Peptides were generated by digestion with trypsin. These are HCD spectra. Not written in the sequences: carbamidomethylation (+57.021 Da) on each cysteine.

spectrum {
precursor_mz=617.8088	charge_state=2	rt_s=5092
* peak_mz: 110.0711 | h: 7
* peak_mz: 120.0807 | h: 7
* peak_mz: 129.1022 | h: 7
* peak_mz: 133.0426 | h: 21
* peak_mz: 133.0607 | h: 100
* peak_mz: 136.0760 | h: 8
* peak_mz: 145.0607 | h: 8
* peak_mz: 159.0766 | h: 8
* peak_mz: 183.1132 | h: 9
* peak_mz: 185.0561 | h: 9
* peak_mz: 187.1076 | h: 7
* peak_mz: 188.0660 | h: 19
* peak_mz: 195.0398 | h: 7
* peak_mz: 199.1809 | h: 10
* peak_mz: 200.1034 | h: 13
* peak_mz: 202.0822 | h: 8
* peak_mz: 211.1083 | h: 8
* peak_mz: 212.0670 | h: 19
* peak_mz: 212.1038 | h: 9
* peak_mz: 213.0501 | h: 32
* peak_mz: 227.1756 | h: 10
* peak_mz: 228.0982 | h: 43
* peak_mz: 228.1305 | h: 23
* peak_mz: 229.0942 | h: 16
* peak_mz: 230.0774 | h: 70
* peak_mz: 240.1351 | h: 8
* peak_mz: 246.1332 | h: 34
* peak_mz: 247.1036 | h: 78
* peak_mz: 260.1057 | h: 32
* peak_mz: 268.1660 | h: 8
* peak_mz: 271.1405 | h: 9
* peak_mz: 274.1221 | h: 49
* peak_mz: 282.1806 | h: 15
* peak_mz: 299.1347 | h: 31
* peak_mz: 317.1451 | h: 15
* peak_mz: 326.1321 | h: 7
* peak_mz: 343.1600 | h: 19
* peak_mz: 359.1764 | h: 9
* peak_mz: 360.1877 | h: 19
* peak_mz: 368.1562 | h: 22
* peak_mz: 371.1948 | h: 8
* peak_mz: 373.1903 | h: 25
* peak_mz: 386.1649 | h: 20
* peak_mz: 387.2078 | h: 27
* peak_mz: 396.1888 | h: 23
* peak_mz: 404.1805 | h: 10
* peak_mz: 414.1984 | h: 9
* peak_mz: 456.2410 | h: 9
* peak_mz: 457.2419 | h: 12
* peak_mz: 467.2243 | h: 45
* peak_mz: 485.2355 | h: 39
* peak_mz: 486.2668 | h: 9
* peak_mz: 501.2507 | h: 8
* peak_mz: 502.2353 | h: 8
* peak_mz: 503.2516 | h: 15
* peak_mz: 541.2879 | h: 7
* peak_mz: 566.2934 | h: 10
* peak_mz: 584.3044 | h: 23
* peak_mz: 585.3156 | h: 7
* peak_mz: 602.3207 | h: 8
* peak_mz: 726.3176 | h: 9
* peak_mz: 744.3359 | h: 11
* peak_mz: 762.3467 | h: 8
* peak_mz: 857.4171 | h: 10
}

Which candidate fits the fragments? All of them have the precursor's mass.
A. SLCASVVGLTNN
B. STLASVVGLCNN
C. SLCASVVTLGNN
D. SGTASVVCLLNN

Answer: D (SGTASVVCLLNN). Count the b and y ions that match: 2 for A, 2 for B, 2 for C and 7 for D.

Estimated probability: 99%
Fragment matches: 133.0426 [imm C(cam)] | 133.0607 [y(1)] | 145.0607 [b(2)] | 159.0766 [int(GT)] | 187.1076 [int(SV)] | 199.1809 [int(LL-CO)] | 227.1756 [int(LL)] | 228.0982 [b(3)-H2O] | 229.0942 [y(2)-H2O] | 230.0774 [y(2)-NH3] | 247.1036 [y(2)] | 260.1057 [int(VC)] | 274.1221 [int(CL)] | 299.1347 [b(4)-H2O] | 317.1451 [b(4)] | 343.1600 [y(3)-NH3] | 359.1764 [int(VVC)] | 360.1877 [y(3)] | 373.1903 [int(VCL)] | 386.1649 [b(5)-H2O] | 387.2078 [int(CLL)] | 404.1805 [b(5)] | 456.2410 [y(4)-NH3] | 485.2355 [b(6)-H2O] | 501.2507 [int(CLLN)] | 584.3044 [b(7)-H2O] | 744.3359 [b(8)-H2O] | 762.3467 [b(8)] | 857.4171 [b(9)-H2O]